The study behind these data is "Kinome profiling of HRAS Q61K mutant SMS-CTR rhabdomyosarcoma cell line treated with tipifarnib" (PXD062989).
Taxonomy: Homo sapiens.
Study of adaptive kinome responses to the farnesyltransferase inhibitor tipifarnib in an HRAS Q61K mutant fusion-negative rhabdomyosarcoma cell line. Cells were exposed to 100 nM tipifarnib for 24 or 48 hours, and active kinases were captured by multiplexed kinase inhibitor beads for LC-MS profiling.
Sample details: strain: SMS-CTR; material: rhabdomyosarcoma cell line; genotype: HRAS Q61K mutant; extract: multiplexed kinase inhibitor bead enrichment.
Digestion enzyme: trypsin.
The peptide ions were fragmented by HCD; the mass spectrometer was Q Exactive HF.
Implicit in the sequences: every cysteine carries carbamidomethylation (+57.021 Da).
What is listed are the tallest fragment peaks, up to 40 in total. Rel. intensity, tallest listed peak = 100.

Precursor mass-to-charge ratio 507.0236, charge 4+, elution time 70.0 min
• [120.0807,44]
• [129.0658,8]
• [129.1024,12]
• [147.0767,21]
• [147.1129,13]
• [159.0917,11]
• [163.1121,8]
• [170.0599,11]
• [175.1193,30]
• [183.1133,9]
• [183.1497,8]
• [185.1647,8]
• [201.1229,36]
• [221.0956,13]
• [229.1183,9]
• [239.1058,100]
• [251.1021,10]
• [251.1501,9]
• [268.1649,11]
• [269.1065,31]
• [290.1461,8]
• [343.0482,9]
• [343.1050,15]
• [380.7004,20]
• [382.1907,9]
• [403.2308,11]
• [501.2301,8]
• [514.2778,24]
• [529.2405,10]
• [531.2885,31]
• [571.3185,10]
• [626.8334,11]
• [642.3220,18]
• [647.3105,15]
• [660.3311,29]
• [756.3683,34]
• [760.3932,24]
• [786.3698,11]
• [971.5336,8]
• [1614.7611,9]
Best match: MHLAGHLPLGPQLEQLDR
Confidence: 99%
Competing matches: none
Mods: none; Theoretical neutral mass: 2024.0626 Da; Error: +1.3 ppm; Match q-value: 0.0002; Protein: LIM domain kinase 1 (LIMK1, P53667); Location: 609-626; Organism: Homo sapiens; Measured neutral mass: 2024.065 Da; Residues the ladder does not order: M1-H2, A4-H6, P8-G10, P11-Q12
Fragment assignments:
- 175.12: y1
- 268.16: int PLG
- 269.11: b2
- 290.15: y2
- 380.70: b7 2+
- 382.19: b3
- 403.23: y3
- 514.28: b10 2+
- 531.29: y4
- 626.83: b12 2+
- 642.32: y5-H2O
- 647.31: b6
- 660.33: y5
- 760.39: b7